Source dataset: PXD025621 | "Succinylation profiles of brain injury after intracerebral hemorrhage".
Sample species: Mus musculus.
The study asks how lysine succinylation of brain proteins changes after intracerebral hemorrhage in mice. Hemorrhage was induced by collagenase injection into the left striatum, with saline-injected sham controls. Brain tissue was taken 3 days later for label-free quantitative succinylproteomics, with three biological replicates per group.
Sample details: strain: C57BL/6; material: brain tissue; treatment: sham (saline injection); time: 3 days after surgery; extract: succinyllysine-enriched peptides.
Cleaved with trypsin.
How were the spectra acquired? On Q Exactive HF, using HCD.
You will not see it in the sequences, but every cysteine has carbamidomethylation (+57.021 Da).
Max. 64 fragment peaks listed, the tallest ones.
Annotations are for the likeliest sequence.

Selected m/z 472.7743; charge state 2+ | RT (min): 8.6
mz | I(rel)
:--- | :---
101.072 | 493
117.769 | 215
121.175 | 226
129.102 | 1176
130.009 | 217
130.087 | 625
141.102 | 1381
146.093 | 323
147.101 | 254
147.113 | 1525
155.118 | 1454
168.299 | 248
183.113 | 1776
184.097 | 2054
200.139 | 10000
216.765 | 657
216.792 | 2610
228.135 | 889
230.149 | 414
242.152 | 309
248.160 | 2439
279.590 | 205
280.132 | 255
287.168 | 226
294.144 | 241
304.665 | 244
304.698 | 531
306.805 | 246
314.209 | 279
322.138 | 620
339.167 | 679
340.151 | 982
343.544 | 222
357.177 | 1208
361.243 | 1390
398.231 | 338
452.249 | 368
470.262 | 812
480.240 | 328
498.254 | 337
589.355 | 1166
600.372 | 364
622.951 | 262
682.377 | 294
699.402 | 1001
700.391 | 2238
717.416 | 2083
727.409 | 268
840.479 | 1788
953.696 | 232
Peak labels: 147.113 y1 +K, 248.160 y2 +T, 361.243 y3 +I, 589.355 y4 +K(succ), 717.416 y5 +Q, 228.135 b2 +NI, 129.102 y1-18, 130.087 y1-17, 230.149 y2-18, 699.402 y5-18, 700.391 y5-17, 339.167 b3-17, 200.139 a2, 242.152 internal IQ, 357.177 internal QK(succ), 470.262 internal IQK(succ), 101.072 imm Q
Candidate peptides:
- NIQK(succ)ITK 0.99
PTMs: succinylation on K4; Monoisotopic mass: 943.5338 Da; Error: +0.2 ppm; Intensity explained: 59%; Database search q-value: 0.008; Species: Mus musculus; Stretches of unproven order: N1-I2